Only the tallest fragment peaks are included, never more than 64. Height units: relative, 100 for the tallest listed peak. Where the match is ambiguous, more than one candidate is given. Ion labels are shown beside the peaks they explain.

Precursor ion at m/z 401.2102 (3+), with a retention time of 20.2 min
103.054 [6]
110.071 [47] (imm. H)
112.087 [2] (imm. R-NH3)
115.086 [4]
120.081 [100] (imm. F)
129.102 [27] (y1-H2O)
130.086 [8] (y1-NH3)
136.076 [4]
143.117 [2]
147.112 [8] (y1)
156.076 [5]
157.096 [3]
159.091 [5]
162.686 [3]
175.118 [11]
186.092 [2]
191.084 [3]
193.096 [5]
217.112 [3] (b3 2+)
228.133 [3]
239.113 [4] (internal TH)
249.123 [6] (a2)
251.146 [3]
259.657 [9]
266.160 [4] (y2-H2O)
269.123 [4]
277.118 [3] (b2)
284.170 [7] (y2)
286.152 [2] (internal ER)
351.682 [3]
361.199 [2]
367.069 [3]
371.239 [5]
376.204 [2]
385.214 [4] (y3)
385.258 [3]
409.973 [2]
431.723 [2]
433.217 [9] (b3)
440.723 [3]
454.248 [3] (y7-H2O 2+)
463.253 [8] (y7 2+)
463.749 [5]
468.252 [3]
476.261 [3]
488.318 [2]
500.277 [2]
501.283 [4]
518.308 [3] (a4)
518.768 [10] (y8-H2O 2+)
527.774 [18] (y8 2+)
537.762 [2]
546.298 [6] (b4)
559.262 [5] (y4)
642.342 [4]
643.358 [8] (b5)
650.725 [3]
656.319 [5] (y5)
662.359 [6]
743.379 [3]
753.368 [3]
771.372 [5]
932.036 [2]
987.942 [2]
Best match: FERLPC(pam)THK, 90%
Modified residues: propionamide on C6 | Calculated mass: 1200.6074 Da | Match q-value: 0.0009 | From protein: rRNA-processing protein FCF1 homolog (FCF1, Q9Y324) | Organism: Homo sapiens | Observed mass: 1200.609 Da

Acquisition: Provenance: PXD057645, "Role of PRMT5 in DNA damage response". Species of origin: Homo sapiens. The proteins were cleaved with trypsin. The instrument in this experiment was Orbitrap Exploris 240; ions were fragmented by HCD.